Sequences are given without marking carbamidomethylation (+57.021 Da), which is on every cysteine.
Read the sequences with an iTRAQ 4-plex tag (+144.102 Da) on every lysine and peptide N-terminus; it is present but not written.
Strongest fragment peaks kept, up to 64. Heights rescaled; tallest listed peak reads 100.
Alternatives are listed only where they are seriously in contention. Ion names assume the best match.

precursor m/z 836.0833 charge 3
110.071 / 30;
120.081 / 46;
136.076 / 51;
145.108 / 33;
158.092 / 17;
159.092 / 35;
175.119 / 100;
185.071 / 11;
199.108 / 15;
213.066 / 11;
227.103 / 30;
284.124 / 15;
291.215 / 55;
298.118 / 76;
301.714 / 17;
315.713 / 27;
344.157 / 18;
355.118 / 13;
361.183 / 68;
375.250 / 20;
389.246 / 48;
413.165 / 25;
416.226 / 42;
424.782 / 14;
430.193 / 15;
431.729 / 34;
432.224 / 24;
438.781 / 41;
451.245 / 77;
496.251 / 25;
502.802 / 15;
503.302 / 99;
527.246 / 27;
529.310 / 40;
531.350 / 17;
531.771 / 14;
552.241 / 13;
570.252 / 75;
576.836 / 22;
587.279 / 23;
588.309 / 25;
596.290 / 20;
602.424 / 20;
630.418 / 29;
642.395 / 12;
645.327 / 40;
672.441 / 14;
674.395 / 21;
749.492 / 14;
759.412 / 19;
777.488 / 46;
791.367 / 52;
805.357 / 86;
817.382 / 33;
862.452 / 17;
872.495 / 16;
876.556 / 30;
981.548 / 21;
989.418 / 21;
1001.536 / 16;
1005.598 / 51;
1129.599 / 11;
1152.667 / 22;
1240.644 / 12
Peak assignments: 145.108: tag ion, 158.092: y1-NH3+, 159.092: imm. W, 175.119: y1+, 344.157: int(QQS), 431.729: b5++, 496.251: b6++, 531.771: b7++, 596.290: b8++, 759.412: y6+, 862.452: b5+, 872.495: y7+, 1001.536: y8+, 1129.599: y9+
ID: QSKDDEAEWQELQQSIQR
How sure: 99%
Modifications: only the fixed ones
Share of listed intensity explained: 18%
Backbone bonds with an ion: 9 of 17
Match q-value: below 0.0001
Species: Mus musculus
Neutral mass: 2505.228 Da
Stretches of unproven order: Q1-D5, Q13-Q17

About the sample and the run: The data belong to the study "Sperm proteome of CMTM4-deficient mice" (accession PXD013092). The sample was sourced from Mus musculus. Recorded for this sample: material: sperm; itraq mix: Cmtm4 knockout and wild type. Cleavage enzyme: trypsin. What were the spectra measured on? Q Exactive.